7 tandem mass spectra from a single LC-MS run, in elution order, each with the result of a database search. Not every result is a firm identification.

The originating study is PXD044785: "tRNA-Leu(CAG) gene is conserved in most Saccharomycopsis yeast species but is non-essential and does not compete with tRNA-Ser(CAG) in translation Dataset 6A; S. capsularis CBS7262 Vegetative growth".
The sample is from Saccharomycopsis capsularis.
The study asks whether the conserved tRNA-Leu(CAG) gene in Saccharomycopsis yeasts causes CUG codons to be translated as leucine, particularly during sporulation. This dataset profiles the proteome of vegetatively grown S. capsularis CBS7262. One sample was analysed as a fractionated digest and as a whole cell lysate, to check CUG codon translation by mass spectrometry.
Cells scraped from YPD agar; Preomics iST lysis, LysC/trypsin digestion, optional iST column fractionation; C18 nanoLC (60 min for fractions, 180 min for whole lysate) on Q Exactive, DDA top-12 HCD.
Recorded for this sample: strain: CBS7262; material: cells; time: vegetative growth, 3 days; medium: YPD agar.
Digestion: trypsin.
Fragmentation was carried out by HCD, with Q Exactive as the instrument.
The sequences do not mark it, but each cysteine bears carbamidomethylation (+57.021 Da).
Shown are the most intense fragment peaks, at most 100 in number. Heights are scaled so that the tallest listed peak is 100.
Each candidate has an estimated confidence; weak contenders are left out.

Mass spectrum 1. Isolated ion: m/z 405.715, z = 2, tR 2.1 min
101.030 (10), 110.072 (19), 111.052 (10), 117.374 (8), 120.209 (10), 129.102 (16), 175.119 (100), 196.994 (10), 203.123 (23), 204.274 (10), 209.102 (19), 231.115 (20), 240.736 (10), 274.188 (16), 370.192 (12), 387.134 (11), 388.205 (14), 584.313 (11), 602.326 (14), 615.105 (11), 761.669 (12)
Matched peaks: y1+ +R 175.119, y2+ +V 274.188, y5+ +QAE 602.326, y6++ +H 370.192, b2+ +AH 209.102, y5-H2O+ 584.313, imm. H 110.072
Putative IDs:
- AHQAEVR, probability 0.75
- none of these, probability 0.25
Precursor neutral mass: 809.415 Da

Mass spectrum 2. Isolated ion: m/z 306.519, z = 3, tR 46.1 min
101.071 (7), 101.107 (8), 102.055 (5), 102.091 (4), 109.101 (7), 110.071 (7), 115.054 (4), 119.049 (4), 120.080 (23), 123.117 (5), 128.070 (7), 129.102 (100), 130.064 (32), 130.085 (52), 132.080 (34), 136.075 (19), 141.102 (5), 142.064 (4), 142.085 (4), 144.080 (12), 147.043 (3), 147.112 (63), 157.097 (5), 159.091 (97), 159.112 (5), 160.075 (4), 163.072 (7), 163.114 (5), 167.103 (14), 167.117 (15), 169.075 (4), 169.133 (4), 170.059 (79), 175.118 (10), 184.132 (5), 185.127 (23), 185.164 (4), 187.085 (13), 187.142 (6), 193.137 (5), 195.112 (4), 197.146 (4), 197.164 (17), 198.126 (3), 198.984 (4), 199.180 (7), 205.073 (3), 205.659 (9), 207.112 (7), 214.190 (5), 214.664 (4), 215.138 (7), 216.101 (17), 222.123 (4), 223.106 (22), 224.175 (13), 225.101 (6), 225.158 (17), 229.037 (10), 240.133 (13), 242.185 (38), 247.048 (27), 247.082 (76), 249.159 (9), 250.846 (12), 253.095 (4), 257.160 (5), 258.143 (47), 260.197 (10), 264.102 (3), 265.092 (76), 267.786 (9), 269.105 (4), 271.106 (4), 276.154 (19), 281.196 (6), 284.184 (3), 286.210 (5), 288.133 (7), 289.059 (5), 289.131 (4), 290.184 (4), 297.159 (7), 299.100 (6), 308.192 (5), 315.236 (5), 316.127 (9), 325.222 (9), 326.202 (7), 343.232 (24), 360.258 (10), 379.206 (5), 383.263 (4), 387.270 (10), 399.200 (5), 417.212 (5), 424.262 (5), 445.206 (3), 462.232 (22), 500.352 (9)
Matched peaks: y1+ +K 147.112, y2+ +E 276.154, y3+ +W 462.232, b2+ +KL 242.185, b3+ +T 343.232, y1-H2O+ 129.102, y1-NH3+ 130.085, y2-H2O+ 258.143, y3-NH3+ 445.206, y3-NH3++ 223.106, b2-H2O+ 224.175, b2-NH3+ 225.158, b3-H2O+ 325.222, b3-NH3+ 326.202, b3-H2O++ 163.114, a1+ 101.107, a2+ 214.190, a3+ 315.236, imm. E 102.055, imm. W 159.091
Putative IDs:
- KLTLWEK, probability 0.80
- none of these, probability 0.20
Precursor neutral mass: 916.535 Da

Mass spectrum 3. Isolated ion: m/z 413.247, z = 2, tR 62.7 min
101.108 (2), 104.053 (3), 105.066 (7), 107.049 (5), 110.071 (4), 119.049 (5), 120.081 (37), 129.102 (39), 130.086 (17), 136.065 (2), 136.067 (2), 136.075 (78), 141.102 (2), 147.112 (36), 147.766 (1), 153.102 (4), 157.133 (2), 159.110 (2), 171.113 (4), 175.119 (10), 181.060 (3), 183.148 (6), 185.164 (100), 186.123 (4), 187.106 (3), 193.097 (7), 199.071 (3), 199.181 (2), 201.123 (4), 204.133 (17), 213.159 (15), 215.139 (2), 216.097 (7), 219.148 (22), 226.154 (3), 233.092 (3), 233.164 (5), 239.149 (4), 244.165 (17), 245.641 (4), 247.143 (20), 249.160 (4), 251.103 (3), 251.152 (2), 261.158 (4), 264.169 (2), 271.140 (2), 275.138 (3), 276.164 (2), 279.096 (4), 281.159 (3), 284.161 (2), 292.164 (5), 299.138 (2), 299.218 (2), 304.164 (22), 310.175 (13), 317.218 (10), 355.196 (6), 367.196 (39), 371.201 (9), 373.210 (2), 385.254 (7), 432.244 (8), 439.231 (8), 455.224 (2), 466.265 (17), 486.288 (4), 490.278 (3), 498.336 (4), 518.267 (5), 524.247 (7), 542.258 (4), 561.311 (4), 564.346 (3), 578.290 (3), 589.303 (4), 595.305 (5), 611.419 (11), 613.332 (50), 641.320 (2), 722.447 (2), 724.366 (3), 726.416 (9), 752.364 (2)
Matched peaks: y1+ +K 147.112, y2+ +Y 310.175, y3+ +G 367.196, y4+ +V 466.265, y5+ +F 613.332, y6+ +I 726.416, b2+ +VI 213.159, y1-H2O+ 129.102, y1-NH3+ 130.086, y2-H2O+ 292.164, y6-NH3++ 355.196, a2+ 185.164, FV-CO internal 219.148, IF-CO internal 233.164, FV internal 247.143, IF internal 261.158, FVG internal 304.164, imm. K 101.108, imm. F 120.081, imm. Y 136.075
Putative IDs:
- VIFVGYK, probability 0.95
Chemical formula: C42H64N8O9
Bond coverage: 6 of 6
Precursor neutral mass: 824.479 Da

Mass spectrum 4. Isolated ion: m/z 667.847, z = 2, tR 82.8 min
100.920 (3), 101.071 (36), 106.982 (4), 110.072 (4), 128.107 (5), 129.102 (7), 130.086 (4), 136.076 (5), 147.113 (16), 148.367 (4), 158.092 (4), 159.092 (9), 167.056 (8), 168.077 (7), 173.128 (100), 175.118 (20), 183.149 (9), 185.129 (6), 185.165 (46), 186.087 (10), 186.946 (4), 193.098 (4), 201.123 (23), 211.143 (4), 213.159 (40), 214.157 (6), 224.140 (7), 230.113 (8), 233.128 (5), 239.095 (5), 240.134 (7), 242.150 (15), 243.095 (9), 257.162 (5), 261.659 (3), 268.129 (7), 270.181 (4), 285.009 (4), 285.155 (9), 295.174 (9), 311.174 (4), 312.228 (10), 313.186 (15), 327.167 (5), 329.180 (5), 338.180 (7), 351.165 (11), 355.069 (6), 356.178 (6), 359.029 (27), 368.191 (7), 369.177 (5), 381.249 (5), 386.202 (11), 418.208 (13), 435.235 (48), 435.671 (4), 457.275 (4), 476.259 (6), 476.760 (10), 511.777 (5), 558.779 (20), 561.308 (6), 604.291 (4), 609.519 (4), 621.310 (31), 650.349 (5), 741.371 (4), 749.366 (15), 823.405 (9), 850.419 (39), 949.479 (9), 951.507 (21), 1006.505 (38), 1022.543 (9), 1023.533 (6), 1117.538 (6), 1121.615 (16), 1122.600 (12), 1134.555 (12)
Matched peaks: none
Putative IDs: no confident match
Precursor neutral mass: 1333.679 Da

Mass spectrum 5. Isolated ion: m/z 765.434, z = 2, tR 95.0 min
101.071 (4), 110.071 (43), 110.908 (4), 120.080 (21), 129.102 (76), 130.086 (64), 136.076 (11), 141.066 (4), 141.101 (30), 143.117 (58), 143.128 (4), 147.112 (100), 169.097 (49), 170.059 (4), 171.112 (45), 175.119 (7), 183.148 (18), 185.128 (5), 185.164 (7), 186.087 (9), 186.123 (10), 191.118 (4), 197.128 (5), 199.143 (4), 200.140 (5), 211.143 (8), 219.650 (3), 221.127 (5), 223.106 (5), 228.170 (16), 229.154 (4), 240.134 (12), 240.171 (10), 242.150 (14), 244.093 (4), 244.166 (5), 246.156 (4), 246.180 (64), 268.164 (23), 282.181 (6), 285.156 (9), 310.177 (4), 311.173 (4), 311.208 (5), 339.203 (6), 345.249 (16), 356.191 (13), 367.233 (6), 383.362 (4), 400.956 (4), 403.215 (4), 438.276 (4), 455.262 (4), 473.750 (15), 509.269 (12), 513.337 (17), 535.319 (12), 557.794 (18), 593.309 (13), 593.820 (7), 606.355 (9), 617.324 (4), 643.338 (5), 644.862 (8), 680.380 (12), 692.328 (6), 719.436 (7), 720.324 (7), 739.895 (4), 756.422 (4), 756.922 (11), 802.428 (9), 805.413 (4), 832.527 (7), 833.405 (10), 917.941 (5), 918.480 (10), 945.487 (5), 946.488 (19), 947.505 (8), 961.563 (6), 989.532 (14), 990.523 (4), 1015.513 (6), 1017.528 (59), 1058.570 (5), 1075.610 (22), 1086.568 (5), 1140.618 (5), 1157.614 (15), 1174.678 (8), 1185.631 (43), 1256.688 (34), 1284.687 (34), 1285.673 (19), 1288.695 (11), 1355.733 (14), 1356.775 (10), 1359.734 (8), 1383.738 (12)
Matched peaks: none
Putative IDs: not identified
Precursor neutral mass: 1528.853 Da

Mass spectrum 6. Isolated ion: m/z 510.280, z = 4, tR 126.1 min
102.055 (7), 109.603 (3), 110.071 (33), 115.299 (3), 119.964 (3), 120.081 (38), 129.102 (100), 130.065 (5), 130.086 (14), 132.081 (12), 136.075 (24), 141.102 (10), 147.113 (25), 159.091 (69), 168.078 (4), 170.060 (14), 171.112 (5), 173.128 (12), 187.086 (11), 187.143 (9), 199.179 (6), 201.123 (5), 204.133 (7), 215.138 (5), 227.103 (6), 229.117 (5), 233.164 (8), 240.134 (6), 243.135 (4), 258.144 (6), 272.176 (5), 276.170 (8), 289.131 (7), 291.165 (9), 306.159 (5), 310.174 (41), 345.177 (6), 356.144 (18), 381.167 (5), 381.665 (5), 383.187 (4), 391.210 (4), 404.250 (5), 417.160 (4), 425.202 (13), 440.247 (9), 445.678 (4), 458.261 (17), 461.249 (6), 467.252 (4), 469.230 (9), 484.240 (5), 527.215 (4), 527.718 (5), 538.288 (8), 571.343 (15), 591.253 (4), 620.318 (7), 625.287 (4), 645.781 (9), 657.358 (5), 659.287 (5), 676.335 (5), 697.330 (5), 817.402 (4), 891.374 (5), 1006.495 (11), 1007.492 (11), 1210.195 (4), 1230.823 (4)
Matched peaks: none
Putative IDs: no confident match
Precursor neutral mass: 2037.091 Da

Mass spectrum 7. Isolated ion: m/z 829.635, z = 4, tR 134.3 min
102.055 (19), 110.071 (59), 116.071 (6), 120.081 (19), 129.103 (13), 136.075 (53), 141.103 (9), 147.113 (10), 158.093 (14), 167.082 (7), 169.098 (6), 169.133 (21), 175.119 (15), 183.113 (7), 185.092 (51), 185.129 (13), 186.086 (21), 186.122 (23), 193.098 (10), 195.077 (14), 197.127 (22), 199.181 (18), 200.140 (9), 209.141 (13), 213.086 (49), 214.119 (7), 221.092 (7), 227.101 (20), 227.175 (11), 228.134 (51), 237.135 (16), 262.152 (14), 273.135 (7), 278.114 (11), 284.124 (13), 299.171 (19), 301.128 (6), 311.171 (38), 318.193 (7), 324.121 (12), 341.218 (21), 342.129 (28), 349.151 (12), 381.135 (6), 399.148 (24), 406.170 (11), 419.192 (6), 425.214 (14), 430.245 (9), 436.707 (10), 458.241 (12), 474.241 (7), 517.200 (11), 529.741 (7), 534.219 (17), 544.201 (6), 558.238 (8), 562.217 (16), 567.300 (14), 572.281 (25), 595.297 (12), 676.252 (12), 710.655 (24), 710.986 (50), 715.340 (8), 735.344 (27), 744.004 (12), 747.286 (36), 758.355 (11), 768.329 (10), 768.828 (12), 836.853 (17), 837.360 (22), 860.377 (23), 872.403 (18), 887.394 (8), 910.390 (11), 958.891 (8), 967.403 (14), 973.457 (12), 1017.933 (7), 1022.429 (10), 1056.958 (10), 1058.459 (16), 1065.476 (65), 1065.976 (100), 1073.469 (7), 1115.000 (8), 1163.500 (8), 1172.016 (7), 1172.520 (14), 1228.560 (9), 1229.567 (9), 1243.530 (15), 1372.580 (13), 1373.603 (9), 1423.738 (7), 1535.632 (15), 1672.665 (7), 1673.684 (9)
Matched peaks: none
Putative IDs: no confident match
Precursor neutral mass: 3314.511 Da